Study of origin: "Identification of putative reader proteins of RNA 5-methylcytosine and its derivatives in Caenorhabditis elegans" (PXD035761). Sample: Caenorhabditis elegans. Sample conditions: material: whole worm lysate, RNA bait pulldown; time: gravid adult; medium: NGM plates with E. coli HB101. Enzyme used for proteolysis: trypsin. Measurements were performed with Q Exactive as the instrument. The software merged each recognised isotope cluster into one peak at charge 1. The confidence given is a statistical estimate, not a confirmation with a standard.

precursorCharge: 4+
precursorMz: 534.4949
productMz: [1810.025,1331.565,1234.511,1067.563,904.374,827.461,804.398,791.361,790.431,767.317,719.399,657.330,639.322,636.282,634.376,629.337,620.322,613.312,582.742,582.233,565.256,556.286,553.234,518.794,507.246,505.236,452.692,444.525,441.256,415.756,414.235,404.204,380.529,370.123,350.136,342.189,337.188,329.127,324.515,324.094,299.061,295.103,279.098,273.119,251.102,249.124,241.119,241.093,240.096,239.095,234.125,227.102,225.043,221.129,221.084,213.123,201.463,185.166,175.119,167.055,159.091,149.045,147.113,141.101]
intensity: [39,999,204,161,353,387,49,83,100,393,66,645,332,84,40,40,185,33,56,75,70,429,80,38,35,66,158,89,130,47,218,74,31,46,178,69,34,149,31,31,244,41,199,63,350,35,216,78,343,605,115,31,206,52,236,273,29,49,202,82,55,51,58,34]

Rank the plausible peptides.
RANVDTFPAC[+57.0215]VHMMSNER 0.99

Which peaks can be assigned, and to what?
y1 = 175.119, b4²⁺ = 221.129, internal-TF = 249.124, internal-PAC[+57.0215] = 329.127, b3 = 342.189, b4 = 441.256, y11³⁺ = 444.525, y7²⁺ = 452.692, y4 = 505.236, b5 = 556.286, internal-PAC[+57.0215]VH = 565.256, a6 = 629.337, y5 = 636.282, b6-H2O = 639.322, b6 = 657.330, y6 = 767.317, b7 = 804.398, y7 = 904.374, y10 = 1234.511, y11 = 1331.565

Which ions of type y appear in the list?
y1, y4, y5, y6, y7, y10 and y11.

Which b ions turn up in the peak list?
b3, b4, b5, b6 and b7.